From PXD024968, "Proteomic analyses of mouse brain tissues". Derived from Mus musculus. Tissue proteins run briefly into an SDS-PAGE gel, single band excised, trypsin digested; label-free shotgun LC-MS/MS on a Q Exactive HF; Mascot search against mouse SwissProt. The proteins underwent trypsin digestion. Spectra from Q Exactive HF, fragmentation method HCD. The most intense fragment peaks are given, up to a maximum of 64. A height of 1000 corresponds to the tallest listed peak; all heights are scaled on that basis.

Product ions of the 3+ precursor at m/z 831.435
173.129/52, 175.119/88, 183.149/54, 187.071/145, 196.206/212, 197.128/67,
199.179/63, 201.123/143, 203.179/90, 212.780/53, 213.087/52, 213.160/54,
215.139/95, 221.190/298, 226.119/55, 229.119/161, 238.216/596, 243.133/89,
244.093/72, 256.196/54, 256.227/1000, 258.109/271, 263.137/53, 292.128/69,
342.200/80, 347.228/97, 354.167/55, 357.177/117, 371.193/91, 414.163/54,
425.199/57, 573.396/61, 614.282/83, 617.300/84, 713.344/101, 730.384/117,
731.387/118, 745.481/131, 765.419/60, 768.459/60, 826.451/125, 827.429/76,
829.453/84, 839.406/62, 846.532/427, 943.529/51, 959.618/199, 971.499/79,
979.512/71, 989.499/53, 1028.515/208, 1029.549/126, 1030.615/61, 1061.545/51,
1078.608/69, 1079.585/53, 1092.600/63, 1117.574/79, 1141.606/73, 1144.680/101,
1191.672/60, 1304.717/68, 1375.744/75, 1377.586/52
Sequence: LDQAGEVLYQAC[Carbamidomethyl]NAITTAILTVK, 0.90
Formula: C109H182N28O36S
Bonds covered: 13 of 22
Observed mass: 2491.283 Da
What each peak is: 347.23 (y3) | 573.40 (y5) | 745.48 (y7) | 846.53 (y8) | 959.62 (y9) | 1144.68 (y11) | 1304.72 (y12) | 1375.74 (y13) | 229.12 (b2) | 357.18 (b3) | 614.28 (b6) | 713.34 (b7) | 989.50 (b9) | 1117.57 (b10) | 971.50 (b9-H2O) | 201.12 (a2) | 258.11 (int(AGE)) | 342.20 (int(EVL))